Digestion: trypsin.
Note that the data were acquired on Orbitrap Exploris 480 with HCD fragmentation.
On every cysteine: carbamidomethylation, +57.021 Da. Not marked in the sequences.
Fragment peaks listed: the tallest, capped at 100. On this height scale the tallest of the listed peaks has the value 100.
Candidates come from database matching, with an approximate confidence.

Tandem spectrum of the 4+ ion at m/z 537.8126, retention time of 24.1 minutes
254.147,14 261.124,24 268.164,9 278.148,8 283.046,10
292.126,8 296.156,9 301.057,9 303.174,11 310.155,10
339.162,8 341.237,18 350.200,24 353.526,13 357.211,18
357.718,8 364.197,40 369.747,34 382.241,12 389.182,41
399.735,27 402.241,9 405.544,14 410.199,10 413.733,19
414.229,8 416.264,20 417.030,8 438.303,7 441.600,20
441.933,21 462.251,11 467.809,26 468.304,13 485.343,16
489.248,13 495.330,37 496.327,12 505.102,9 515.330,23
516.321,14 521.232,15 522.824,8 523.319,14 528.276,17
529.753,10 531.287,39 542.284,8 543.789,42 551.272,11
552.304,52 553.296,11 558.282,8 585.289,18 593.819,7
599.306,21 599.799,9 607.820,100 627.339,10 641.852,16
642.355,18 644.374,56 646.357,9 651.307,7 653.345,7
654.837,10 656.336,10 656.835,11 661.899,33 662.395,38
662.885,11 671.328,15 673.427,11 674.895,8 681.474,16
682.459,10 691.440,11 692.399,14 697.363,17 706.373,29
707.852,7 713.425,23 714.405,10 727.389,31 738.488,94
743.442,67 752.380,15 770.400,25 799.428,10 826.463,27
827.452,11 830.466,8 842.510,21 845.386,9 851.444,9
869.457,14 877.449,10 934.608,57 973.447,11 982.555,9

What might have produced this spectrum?
LKNFSHVPYQPVGPVKLPK (confidence 99%)

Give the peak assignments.
* 607.820 = b10(2+)
* 738.488 = y7
* 934.608 = y9
* 543.789 = b9(2+)
* 389.182 = internal PYQ
* 364.197 = b6(2+)
* 662.395 = y12(2+) isotope
* 369.747 = y7(2+)
* 661.899 = y12(2+)
* 727.389 = b6
* 826.463 = b7
* 467.809 = y9(2+)
* 599.306 = b10-NH3(2+)
* 441.933 = y12(3+) isotope
* 441.600 = y12(3+)
* 413.733 = b7(2+)
* 341.237 = y6(2+)
* 697.363 = b12-NH3(2+)
* 681.474 = y6
* 485.343 = y4
* 405.544 = b10(3+)
* 523.319 = y10-NH3(2+)
* 656.835 = b11(2+) isotope
* 656.336 = b11(2+)
Apparently also in the isolation window: ELKDGQVVVLENLR [z=3] - y4 531.287, y5 644.374, y6 743.442, b7 770.400, y7 842.510